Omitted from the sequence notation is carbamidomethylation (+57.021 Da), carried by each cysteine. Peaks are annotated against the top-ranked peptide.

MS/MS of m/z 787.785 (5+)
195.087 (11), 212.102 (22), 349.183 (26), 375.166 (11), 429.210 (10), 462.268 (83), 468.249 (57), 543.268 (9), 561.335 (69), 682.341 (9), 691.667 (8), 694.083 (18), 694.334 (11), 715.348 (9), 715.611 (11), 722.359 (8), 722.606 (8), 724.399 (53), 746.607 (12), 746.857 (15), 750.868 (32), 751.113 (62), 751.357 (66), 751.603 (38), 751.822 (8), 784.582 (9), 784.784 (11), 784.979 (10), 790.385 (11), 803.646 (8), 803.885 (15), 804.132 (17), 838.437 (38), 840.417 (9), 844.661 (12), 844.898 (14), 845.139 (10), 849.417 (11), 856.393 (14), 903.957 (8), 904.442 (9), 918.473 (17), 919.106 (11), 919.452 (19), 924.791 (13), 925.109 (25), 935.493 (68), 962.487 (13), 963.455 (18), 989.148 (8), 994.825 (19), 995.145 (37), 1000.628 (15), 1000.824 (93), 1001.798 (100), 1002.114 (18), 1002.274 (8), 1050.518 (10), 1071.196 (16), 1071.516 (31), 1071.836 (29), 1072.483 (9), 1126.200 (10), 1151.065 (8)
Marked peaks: 349.183 y3+, 462.268 y4+, 561.335 y5+, 724.399 y6+, 838.437 y7+, 935.493 y8+, 468.249 y8++, 1050.518 y9+, 195.087 b2+, 543.268 b5+, 856.393 b8+, 682.341 b11++, 790.385 b13++, 903.957 b15++, 691.667 b17+++, 1000.824 b26+++, 918.473 y8-NH3+, 963.455 b16-H2O++, 212.102 int. PN, 375.166 int. PNY
Shortlist:
- HGGYKPTDKHK[GG]TDLNHENLKGGDDLDPNYVLSSR [0.45]
- HGGYKPTDK[GG]HKTDLNHENLKGGDDLDPNYVLSSR [0.40]
Too few site-determining ions to place the modification firmly.

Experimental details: Material from Mus musculus was analysed. Conditions of this sample: material: tibialis anterior muscle (pooled); extract: diGly (K-ε-GG) ubiquitin remnant peptide enrichment. For digestion, trypsin was used. Instrument used: Orbitrap Fusion Lumos. Fragmentation used: HCD.